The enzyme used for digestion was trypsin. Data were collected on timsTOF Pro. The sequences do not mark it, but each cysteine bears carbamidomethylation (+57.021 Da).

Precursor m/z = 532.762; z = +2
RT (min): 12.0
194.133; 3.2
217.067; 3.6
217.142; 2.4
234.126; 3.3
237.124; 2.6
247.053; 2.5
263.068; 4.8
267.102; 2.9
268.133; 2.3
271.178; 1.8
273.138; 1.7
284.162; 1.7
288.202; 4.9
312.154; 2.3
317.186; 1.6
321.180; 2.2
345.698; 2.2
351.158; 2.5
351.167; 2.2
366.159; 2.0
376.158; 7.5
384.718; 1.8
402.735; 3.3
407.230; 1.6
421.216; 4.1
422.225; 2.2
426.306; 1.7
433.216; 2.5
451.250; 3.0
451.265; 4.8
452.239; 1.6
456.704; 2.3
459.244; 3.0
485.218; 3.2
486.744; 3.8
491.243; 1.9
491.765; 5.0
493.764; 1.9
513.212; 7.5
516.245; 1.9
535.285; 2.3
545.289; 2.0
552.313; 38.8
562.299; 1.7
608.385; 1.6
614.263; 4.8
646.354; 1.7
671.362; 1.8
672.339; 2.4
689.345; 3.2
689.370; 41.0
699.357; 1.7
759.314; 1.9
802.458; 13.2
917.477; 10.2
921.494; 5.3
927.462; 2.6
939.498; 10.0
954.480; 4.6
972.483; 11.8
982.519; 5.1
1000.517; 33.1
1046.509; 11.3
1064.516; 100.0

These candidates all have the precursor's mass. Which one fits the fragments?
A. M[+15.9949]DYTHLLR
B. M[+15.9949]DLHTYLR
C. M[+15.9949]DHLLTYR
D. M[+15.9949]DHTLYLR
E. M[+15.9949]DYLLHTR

(B)

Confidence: near certain
Marked peaks: 263.068 b2; 271.178 y2-NH3; 288.202 y2; 312.154 b3-CH4SO; 376.158 b3; 451.265 y3; 459.244 y7++; 485.218 a4; 513.212 b4; 535.285 y4-NH3; 552.313 y4; 614.263 b5; 671.362 y5-H2O; 672.339 y5-NH3; 689.370 y5; 759.314 b6-H2O; 802.458 y6; 917.477 y7; 1064.516 precursor